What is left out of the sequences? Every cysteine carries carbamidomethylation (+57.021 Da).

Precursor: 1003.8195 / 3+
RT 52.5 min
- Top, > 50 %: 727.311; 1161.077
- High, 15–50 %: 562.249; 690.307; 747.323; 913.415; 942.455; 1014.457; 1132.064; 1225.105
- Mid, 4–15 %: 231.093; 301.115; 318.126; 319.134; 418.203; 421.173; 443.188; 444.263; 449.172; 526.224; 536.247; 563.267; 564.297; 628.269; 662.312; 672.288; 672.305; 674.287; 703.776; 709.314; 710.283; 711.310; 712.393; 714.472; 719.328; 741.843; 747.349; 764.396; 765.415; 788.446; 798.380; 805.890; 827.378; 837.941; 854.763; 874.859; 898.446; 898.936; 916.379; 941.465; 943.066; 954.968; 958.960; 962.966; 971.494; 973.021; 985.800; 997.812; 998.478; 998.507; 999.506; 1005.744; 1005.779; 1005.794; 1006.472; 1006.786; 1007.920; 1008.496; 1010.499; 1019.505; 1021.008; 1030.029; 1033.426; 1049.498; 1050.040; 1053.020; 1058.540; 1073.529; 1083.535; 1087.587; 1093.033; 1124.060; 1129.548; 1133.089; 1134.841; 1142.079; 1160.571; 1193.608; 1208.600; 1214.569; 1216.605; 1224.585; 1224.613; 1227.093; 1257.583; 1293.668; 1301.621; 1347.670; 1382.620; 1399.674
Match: STEMLQGPQLQSVKPEELTSVPQMQSH
Estimated probability: 0.99
Molecular formula: C127H209N35O45S2; Share of listed intensity explained: 44%; Neutral mass: 3008.437 Da; Termini: one end was not made by the enzyme; Order not fixed by the main ion series: S1-E3, S12-V13, P15-L18, S20-V21, P22-H27
Peak identities: {"internal TE": 231.093, "b3": 318.126, "a4": 421.173, "b4": 449.172, "b5": 562.249, "a6": 662.312, "b6-H2O": 672.305, "b6": 690.307, "y6-NH3": 710.283, "a7": 719.328, "y6": 727.311, "y13^2": 741.843, "b7": 747.323, "b14^2": 764.396, "y14^2": 805.890, "y16^2": 898.936, "y8": 913.415, "y17^2": 962.966, "parent-H2O^3": 997.812, "b18^2": 998.507, "y18-H2O^2": 1010.499, "y9": 1014.457, "y18^2": 1019.505, "y19^2": 1083.535, "y20^2": 1132.064, "b21^2": 1142.079, "y21^2": 1160.571, "y22^2": 1224.613, "y22^2 13C": 1225.105, "b13": 1399.674}

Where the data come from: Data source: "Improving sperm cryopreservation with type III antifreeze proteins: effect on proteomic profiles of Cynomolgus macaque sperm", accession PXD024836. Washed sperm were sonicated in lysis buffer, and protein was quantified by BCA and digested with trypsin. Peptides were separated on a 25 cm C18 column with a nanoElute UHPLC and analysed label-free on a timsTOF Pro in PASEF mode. Sample details: organism: Macaca fascicularis; material: sperm. The proteins were cleaved with trypsin. Instrument: timsTOF Pro.